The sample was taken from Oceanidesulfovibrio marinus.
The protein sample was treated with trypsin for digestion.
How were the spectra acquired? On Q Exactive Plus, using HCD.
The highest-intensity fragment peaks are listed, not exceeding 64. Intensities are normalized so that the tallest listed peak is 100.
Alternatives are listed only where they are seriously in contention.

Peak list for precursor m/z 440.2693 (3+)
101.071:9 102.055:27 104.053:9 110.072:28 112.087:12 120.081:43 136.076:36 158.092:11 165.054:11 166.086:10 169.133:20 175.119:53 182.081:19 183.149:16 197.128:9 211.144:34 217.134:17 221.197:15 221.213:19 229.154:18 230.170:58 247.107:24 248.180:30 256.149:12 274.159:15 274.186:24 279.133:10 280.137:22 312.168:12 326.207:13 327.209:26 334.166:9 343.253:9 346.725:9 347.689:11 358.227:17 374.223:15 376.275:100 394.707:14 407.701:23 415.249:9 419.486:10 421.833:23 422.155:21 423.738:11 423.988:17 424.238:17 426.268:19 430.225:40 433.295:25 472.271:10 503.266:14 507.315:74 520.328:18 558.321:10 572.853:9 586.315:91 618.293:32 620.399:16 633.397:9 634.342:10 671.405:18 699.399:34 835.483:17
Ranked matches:
* (+229.16)-NAGNILMK(+229.16) (99%)
PTMs: a TMT 6/10/11-plex tag on the N-terminus and a TMT 6/10/11-plex tag on K8 | Formula: C52[13C]8H105N13[15N]2O15S | Calculated monoisotopic mass: 1317.7844 Da | Precursor mass error: +1.2 ppm | Bond coverage: 6 of 7 | Protein match: Ammonium transporter (DQK91_05060, A0A6P1ZNX3) | Position in protein: 73-80 | Organism: Oceanidesulfovibrio marinus | Neutral mass: 1317.786 Da | Order taken from the database: N1-A2
Assigned peaks:
104.053 imm(M)
230.170 whole tag
376.275 y1
415.249 b2
472.271 b3
507.315 y2
558.321 a4
586.315 b4
620.399 y3
671.405 a5
699.399 b5